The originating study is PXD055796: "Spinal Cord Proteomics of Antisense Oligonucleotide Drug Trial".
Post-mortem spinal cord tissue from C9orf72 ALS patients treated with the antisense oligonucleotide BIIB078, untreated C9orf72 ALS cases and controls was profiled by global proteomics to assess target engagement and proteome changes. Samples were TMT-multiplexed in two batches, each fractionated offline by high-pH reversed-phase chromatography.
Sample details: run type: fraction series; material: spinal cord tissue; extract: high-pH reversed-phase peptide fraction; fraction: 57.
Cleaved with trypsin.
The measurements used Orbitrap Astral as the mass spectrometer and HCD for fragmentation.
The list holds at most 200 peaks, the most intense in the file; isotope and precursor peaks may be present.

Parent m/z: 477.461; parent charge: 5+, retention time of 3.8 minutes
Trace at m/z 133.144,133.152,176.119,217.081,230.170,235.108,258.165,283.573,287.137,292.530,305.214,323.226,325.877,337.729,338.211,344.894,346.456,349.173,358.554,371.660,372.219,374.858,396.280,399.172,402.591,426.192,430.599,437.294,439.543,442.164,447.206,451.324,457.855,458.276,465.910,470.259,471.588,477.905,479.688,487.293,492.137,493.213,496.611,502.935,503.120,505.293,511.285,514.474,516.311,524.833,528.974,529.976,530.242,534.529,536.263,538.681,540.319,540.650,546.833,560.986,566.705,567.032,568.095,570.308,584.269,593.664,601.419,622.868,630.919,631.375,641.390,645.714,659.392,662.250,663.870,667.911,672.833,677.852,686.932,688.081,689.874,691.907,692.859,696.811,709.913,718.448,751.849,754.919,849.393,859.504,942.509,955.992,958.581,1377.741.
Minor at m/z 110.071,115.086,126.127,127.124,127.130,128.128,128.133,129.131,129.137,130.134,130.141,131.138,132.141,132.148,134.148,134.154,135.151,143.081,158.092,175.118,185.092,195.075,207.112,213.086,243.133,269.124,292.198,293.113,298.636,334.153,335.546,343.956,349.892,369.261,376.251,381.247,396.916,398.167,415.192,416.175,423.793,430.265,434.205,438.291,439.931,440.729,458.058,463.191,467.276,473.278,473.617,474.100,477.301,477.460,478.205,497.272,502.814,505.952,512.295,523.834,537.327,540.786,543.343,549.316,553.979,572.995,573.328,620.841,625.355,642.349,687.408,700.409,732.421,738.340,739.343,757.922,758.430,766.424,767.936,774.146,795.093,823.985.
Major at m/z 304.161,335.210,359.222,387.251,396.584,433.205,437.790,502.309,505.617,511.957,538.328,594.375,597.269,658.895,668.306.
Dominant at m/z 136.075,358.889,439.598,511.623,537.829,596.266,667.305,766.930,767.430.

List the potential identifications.
(tmtpro)-K(tmtpro)HEAIETDIAAYEER
Confidence: firm

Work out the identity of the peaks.
175.12: y1 | 304.16: y2 | 433.21: y3 | 596.27: y4 | 298.64: y4^2 | 667.31: y5 | 334.15: y5^2 | 738.34: y6 | 369.26: b1^2 | 437.79: b2^2 | 292.20: b2^3 | 502.31: b3^2 | 335.21: b3^3 | 537.83: b4^2 | 358.89: b4^3 | 594.38: b5^2 | 396.58: b5^3 | 658.90: b6^2 | 439.60: b6^3 | 473.28: b7^3 | 766.93: b8^2 | 511.62: b8^3 | 549.32: b9^3 | 573.00: b10^3 | 158.09: y1-NH3 | 287.14: y2-NH3 | 415.19: y3-H2O | 416.18: y3-NH3 | 700.41: b7-H2O^2 | 757.92: b8-H2O^2 | 477.46: p^5 | 795.09: p^3 | 115.09: int(AA-CO) | 143.08: int(AA) | 207.11: int(AY-CO) | 217.08: int(TD) | 235.11: int(AY) | 243.13: int(IE) | 293.11: int(YE) | 110.07: imm(H) | 136.08: imm(Y) | 305.21: intact tag | 126.13: reporter ion | 127.12: reporter ion | 127.13: reporter ion | 128.13: reporter ion | 128.13: reporter ion | 129.13: reporter ion | 129.14: reporter ion | 130.13: reporter ion | 130.14: reporter ion | 131.14: reporter ion | 132.14: reporter ion | 132.15: reporter ion | 133.14: reporter ion | 133.15: reporter ion | 134.15: reporter ion | 134.15: reporter ion | 135.15: reporter ion | 292.53: b2^3 M+1 | 335.55: b3^3 M+1 | 359.22: b4^3 M+1 | 396.92: b5^3 M+1 | 434.21: y3 M+1 | 438.29: b2^2 M+1 | 439.93: b6^3 M+1 | 502.81: b3^2 M+1 | 511.96: b8^3 M+1 | 512.30: b8^3 M+2 | 538.33: b4^2 M+1 | 573.33: b10^3 M+1 | 597.27: y4 M+1 | 659.39: b6^2 M+1 | 668.31: y5 M+1 | 739.34: y6 M+1 | 758.43: b8-H2O^2 M+1 | 767.43: b8^2 M+1 | 767.94: b8^2 M+2